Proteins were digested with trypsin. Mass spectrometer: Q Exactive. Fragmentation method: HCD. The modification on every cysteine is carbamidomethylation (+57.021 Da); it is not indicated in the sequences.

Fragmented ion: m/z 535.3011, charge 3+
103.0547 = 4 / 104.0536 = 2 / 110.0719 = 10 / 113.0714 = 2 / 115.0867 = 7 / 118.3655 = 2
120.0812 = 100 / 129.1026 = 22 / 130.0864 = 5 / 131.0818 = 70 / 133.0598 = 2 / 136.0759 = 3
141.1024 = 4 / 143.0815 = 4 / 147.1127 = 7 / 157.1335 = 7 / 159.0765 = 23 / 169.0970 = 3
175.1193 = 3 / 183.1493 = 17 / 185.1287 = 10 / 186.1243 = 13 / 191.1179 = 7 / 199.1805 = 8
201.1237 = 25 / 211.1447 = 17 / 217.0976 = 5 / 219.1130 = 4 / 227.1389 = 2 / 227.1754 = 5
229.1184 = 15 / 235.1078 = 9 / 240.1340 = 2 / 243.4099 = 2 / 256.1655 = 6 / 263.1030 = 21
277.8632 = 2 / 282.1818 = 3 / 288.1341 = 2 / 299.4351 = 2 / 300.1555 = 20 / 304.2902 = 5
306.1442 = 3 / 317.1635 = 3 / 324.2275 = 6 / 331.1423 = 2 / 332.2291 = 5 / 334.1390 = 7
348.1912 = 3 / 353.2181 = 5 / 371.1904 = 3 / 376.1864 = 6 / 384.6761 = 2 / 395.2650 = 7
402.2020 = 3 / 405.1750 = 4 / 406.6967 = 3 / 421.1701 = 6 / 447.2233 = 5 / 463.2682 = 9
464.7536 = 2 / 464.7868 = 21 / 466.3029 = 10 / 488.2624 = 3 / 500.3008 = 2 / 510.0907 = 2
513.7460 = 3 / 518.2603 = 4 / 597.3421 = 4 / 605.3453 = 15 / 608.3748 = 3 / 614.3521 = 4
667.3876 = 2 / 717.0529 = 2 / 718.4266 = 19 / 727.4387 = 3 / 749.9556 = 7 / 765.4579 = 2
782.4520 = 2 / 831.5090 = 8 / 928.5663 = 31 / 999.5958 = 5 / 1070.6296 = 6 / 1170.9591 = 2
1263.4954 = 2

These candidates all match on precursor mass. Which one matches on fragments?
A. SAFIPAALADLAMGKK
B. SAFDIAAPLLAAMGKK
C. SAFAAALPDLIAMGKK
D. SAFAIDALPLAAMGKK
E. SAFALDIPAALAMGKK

SAFDIAAPLLAAMGKK, labeled B. Matched b and y ions per candidate: 5 for A, 14 for B, 6 for C, 12 for D and 9 for E.

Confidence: firm
Peak annotations: 104.0536 = immonium M; 115.0867 = internal AA-CO; 120.0812 = immonium F; 129.1026 = y1-H2O; 130.0864 = y1-NH3; 131.0818 = a2; 141.1024 = internal AP-CO; 143.0815 = internal AA; 147.1127 = y1; 157.1335 = internal IA-CO; 159.0765 = b2; 169.0970 = internal AP; 183.1493 = internal PL-CO; 185.1287 = internal IA; 186.1243 = internal GK; 191.1179 = internal AF-CO; 199.1805 = internal LL-CO; 201.1237 = internal DI-CO; 211.1447 = internal PL; 219.1130 = internal AF; 227.1754 = internal LL; 229.1184 = internal DI; 235.1078 = internal FD-CO; 240.1340 = internal AAP; 256.1655 = internal IAA; 263.1030 = internal FD; 282.1818 = internal APL; 288.1341 = b3-H2O; 300.1555 = internal DIA; 306.1442 = b3; 317.1635 = internal MGK; 324.2275 = internal PLL; 331.1423 = internal AAMG; 332.2291 = y3; 334.1390 = internal AFD; 353.2181 = internal IAAP; 371.1904 = internal DIAA; 376.1864 = internal FDI; 395.2650 = internal APLL; 421.1701 = b4; 447.2233 = internal AFDI; 463.2682 = y4; 464.7868 = y9 2+; 466.3029 = internal PLLAA; 500.3008 = y10 2+; 597.3421 = internal PLLAAM; 605.3453 = y6; 718.4266 = y7; 831.5090 = y8; 928.5663 = y9; 999.5958 = y10; 1070.6296 = y11